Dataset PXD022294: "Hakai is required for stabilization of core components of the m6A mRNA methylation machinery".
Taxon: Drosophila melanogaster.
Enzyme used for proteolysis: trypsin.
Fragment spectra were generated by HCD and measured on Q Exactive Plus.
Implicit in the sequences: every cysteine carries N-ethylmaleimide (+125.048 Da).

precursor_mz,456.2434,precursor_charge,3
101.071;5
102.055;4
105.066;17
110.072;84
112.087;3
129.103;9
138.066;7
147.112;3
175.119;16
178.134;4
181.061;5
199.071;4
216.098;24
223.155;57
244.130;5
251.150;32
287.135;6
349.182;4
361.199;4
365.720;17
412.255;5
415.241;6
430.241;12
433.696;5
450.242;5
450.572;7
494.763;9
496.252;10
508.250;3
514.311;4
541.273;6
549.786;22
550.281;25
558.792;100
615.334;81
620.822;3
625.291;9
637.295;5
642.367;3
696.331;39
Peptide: HIQEEAQVTRR, 0.99
Mods: none; Chemical formula: C56H95N21O19; Monoisotopic mass: 1365.7113 Da; Mass error: -2.1 ppm; Backbone bonds with an ion: 6 of 10; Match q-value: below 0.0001; Source protein: TIM2 protein (timeout, Q9NAX2); Location: 319-329; Protein's organism: Drosophila melanogaster; Order not shown by the fragments: A6-R10
Assignments: Q immonium = 101.07, E immonium = 102.06, H immonium = 110.07, R-NH3 immonium = 112.09, y1 = 175.12, a2 = 223.16, b2 = 251.15, b3-H2O = 361.20, y6(2+) = 365.72, y3-NH3 = 415.24, y7(2+) = 430.24, prec-H2O(3+) = 450.24, prec-NH3(3+) = 450.57, y8(2+) = 494.76, b4 = 508.25, y4-NH3 = 514.31, y9-H2O(2+) = 549.79, y9-NH3(2+) = 550.28, y9(2+) = 558.79, y10(2+) = 615.33, b5 = 637.30, y5-NH3 = 642.37